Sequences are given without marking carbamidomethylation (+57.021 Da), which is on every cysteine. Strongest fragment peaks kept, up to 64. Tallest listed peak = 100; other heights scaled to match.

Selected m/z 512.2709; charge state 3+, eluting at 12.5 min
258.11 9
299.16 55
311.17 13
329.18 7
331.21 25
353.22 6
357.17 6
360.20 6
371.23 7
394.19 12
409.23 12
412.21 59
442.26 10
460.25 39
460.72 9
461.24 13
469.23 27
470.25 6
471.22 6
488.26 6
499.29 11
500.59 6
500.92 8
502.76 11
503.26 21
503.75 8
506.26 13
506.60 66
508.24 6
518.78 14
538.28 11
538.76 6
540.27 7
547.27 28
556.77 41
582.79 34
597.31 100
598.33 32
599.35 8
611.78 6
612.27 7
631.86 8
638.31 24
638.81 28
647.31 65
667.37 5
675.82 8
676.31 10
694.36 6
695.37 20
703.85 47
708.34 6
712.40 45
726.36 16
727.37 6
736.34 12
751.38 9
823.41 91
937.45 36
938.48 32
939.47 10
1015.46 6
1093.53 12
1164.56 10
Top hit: KLEAGVNPEHEVGR
Estimated probability: 99%
Also possible: -
Monoisotopic mass: 1533.7900 Da | Precursor mass error: +0.6 ppm | Matched intensity: 76% | Cleavages seen: 11 of 13 | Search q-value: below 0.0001 | Organism: Myxococcus xanthus | Residues whose order the peaks leave open: V12-R14
Explained peaks:
  331.21 y3
  460.25 y4
  597.31 y5
  299.16 y5(2+)
  726.36 y6
  823.41 y7
  412.21 y7(2+)
  937.45 y8
  469.23 y8(2+)
  1093.53 y10
  547.27 y10(2+)
  1164.56 y11
  582.79 y11(2+)
  647.31 y12(2+)
  703.85 y13(2+)
  371.23 b3
  442.26 b4
  499.29 b5
  712.40 b7
  938.48 b9
  538.28 b10(2+)
  708.34 y6-18
  460.72 y8-17(2+)
  538.76 y10-17(2+)
  638.31 y12-18(2+)
  638.81 y12-17(2+)
  353.22 b3-18
  695.37 b7-17
  461.24 b9-17(2+)
  506.26 precursor-18(3+)
  506.60 precursor-17(3+)
  258.11 int(EAG)
  311.17 int(VNP)

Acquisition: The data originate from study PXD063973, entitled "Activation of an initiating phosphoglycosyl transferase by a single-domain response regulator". Material from Myxococcus xanthus DK 1622 was analysed. Experimental condition: strain: DK1622 background; material: cells. Peptides were produced with trypsin as the protease. Data were collected with HCD fragmentation on Orbitrap Exploris 480.